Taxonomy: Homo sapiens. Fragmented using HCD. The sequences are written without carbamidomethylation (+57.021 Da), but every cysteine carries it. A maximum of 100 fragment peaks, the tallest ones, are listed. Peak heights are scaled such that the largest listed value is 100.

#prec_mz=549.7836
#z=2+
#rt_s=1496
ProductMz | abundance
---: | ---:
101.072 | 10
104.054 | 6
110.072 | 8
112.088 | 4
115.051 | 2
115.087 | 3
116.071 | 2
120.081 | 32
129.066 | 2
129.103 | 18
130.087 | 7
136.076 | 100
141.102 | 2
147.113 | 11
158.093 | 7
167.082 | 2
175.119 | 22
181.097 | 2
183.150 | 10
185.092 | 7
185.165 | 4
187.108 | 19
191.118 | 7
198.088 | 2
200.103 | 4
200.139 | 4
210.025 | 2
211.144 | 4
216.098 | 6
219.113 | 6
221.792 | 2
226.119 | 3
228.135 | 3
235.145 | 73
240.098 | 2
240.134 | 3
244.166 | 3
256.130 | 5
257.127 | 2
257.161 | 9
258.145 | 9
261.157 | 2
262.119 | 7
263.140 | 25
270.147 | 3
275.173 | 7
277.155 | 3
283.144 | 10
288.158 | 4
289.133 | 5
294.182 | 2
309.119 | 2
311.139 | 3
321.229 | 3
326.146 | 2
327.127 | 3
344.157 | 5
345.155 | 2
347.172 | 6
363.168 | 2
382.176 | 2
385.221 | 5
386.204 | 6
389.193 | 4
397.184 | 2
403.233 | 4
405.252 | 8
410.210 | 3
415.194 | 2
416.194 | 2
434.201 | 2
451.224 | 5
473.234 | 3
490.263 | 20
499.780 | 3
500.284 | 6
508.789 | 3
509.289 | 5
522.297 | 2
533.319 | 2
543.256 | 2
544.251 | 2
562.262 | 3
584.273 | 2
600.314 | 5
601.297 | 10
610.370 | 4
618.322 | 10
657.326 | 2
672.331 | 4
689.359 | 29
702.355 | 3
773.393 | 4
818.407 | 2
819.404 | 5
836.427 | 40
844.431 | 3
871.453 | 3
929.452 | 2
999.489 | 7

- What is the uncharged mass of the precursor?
  Take the m/z, subtract 1.00728, multiply what remains by 2, and you get 1097.553 Da.

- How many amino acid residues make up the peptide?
  Residue count: 9.

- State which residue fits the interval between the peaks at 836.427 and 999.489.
  Observed difference: 163.062. Matching residue: tyrosine (Y). Residue mass: 163.063.

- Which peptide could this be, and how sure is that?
  VYFAQSQQK [firm, 99%]

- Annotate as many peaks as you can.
  136.08 (immonium Y), 235.15 (a(2)), 836.43 (y(7)), 120.08 (immonium F), 689.36 (y(6)), 263.14 (b(2)), 490.26 (y(4)), 129.10 (y(1)-18), 147.11 (y(1)), 101.07 (immonium Q), 618.32 (y(5)), 283.14 (YF-28 internal), 601.30 (y(5)-17), 258.15 (y(2)-17), 257.16 (y(2)-18), 130.09 (y(1)-17), 275.17 (y(2)), 999.49 (y(8)), 191.12 (FA-28 internal), 386.20 (y(3)-17), 347.17 (FAQ internal), 219.11 (FA internal), 216.10 (QS internal), 385.22 (y(3)-18), 344.16 (QSQ internal), 819.40 (y(7)-17), 600.31 (y(5)-18), 200.10 (AQ internal), 403.23 (y(3)), 672.33 (y(6)-17), 311.14 (YF internal), 473.23 (y(4)-17), 410.21 (b(3)), 434.20 (FAQS internal), 257.13 (QQ internal), 198.09 (QS-18 internal), 415.19 (AQSQ internal), 326.15 (QSQ-18 internal), 382.18 (YFA internal)

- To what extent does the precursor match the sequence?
  The mass error is +1.9 ppm, as the calculated m/z is 549.7826.